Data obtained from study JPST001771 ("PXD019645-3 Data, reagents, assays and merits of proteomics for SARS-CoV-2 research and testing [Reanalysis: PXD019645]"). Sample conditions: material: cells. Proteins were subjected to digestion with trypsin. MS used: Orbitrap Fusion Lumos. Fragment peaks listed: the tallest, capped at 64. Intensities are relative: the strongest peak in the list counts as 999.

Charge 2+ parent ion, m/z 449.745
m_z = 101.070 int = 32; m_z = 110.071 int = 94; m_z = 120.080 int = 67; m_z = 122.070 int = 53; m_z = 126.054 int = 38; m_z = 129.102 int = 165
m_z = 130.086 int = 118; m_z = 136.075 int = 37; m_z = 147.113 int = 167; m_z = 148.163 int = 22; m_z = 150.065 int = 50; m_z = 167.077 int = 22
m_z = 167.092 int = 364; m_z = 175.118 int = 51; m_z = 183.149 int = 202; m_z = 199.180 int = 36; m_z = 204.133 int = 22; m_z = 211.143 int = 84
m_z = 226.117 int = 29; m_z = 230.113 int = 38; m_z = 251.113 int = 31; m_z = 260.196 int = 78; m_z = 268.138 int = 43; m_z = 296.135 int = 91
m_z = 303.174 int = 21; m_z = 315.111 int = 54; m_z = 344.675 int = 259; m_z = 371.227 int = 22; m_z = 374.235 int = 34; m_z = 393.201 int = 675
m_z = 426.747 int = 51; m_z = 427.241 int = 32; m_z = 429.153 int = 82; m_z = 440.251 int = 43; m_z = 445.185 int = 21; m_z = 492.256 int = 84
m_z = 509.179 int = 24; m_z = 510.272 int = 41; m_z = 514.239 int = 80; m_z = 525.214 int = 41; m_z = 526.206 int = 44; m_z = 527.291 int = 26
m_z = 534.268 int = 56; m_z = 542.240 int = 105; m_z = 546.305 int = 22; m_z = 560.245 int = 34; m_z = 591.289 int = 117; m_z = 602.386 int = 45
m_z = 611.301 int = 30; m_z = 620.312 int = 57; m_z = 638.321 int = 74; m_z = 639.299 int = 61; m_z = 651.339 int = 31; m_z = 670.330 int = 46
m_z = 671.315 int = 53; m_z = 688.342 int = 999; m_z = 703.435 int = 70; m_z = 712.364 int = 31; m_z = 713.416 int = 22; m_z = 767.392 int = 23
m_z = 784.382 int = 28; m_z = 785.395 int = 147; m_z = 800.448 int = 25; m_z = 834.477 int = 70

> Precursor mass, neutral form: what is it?
897.475 Da, where the mass equals 2 times (m/z − 1.00728).

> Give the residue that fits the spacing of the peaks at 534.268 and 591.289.
The spacing comes out at 57.021. That corresponds to glycine (G), residue mass 57.021.

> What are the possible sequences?
IPPGC[+57.0215]NLK - firm

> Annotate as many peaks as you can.
y1 (147.113) | y2 (260.196) | y3 (374.235) | y4 (534.268) | y5 (591.289) | y6 (688.342) | y6++ (344.675) | y7 (785.395) | y7++ (393.201) | b2 (211.143) | y1-H2O (129.102) | y1-NH3 (130.086) | y6-NH3 (671.315) | a2 (183.149) | int PGC[+57.0215] (315.111) | int PGC[+57.0215]N (429.153) | int GC[+57.0215]NL (445.185) | int PPGC[+57.0215]N (526.206) | int PGC[+57.0215]NL (542.240)

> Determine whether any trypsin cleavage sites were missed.
None.